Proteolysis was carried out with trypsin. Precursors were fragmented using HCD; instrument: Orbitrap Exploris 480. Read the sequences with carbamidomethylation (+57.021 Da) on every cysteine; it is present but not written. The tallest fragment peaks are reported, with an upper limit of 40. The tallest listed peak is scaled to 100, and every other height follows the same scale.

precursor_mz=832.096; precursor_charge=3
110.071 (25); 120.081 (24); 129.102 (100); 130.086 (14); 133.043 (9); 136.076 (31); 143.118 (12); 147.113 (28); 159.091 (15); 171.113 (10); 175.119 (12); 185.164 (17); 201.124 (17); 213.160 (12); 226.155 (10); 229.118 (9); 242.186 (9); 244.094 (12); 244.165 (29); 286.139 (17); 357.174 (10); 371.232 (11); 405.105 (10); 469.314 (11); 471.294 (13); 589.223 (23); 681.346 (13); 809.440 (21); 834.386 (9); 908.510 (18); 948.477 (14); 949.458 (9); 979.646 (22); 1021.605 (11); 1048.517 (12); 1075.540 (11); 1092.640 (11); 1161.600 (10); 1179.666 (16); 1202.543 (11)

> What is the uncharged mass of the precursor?
2493.266 Da, obtained as 3 × (m/z − 1.00728).

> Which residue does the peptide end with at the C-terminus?
Lysine (K).

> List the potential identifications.
IKEAQEVCEDLSALVKEEYLK 99%

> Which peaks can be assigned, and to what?
129.102: y1-H2O | 130.086: y1-NH3 | 133.043: immonium C(cam) | 136.076: immonium Y | 147.113: y1 | 242.186: b2 | 371.232: b3 | 681.346: y5 | 809.440: y6 | 908.510: y7 | 1021.605: y8 | 1092.640: y9 | 1179.666: y10 | 1202.543: b10

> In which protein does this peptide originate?
Dystonin (Dst, Q91ZU6), residues 4724 to 4744.